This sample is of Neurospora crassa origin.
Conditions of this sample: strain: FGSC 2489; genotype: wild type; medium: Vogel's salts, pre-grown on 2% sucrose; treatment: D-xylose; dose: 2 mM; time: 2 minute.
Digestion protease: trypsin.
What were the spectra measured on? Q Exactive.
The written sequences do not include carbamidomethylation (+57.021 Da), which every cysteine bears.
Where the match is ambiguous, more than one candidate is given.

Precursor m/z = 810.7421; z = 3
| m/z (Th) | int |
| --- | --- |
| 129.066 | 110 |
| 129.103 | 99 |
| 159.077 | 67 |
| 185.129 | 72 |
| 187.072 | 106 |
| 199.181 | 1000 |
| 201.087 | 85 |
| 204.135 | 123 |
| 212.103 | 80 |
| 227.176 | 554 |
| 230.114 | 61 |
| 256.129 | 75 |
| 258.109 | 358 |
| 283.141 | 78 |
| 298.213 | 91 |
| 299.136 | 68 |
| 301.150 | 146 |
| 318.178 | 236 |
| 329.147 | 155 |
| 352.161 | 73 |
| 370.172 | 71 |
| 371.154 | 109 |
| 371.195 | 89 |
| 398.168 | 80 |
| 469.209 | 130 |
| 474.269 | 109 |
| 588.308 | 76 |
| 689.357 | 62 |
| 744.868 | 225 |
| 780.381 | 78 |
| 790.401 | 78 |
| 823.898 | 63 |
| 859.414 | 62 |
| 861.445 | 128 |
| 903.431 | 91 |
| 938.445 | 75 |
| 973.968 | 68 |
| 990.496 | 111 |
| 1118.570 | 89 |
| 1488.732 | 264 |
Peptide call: LLAGEAASASAPSADKEATTNGVNGK (almost certain)
Calculated monoisotopic mass: 2429.2034 Da
Precursor mass error: +0.4 ppm
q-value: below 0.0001
Protein match: PWWP domain-containing protein (crf4-3, Q7SH45)
Organism: Neurospora crassa
Precursor neutral mass: 2429.204 Da
Explained peaks:
204.135	y(2)
318.178	y(3)
474.269	y(5)
588.308	y(6)
689.357	y(7)
790.401	y(8)
861.445	y(9)
990.496	y(10)
1118.570	y(11)
1488.732	y(15)
744.868	y(15) 2+
780.381	y(16) 2+
823.898	y(17) 2+
859.414	y(18) 2+
938.445	y(20) 2+
973.968	y(21) 2+
227.176	b(2)
298.213	b(3)
129.103	y(1)-H2O
301.150	y(3)-NH3
199.181	a(2)
129.066	int AG
159.077	int AS
185.129	int LA
187.072	int GE
201.087	int EA
212.103	int AAS-H2O
230.114	int AAS
256.129	int SAP
258.109	int AGE
329.147	int AGEA
371.154	int PSAD
371.195	int LAGE